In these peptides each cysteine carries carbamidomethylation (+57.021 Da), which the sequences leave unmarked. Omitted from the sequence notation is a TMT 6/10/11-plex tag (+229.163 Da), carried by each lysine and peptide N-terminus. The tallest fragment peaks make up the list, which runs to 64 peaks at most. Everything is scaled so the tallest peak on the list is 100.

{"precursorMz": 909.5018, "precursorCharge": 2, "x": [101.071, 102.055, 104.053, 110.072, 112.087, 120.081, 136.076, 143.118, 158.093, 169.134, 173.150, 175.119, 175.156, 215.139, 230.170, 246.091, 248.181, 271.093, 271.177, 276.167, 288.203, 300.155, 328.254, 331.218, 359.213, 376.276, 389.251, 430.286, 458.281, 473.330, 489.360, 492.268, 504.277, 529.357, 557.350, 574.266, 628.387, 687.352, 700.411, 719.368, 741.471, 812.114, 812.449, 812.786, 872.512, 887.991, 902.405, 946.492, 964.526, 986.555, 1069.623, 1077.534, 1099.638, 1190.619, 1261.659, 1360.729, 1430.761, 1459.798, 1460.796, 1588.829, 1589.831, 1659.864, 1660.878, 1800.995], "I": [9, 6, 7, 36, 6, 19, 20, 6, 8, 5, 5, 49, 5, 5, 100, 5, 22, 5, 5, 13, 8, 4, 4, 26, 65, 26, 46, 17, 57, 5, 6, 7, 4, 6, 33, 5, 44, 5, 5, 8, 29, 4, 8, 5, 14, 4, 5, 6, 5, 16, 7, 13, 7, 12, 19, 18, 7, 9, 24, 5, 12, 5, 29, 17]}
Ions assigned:
m/z 175.119: y1
m/z 288.203: y2
m/z 389.251: y3
m/z 504.277: y4
m/z 719.368: y6
m/z 946.492: y8
m/z 1077.534: y9
m/z 1190.619: y10
m/z 1261.659: y11
m/z 1360.729: y12
m/z 1459.798: y13
m/z 359.213: b1
m/z 458.281: b2
m/z 557.350: b3
m/z 628.387: b4
m/z 741.471: b5
m/z 872.512: b6
m/z 986.555: b7
m/z 1099.638: b8
m/z 158.093: y1-17
m/z 271.177: y2-17
m/z 331.218: a1
m/z 430.286: a2
m/z 529.357: a3
m/z 215.139: int(TL)
m/z 246.091: int(MN)
m/z 101.071: immonium Q
m/z 102.055: immonium E
m/z 104.053: immonium M
m/z 112.087: immonium R-17
m/z 230.170: tag ion
Best candidate: EVVALMNISQDTLR
Certainty: secure, 99%
Alternatives: none in contention
Mods: only the fixed ones
Chemical formula: C75[13C]4H137N20[15N]O25S
Monoisotopic mass: 1816.9920 Da
Precursor error: -1.6 ppm
Matched intensity: 66%
Bonds covered: 12 of 13
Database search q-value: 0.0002
Precursor neutral mass: 1816.989 Da

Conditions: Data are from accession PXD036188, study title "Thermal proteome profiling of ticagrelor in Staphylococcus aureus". Taxonomy: Staphylococcus aureus. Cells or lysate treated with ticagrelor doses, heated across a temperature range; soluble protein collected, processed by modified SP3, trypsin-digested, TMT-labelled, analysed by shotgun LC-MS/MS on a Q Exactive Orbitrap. Sample conditions: tmt mix: ticagrelor doses and temperatures (2D thermal proteome profiling). Proteolytic enzyme: trypsin. These spectra were measured on Q Exactive.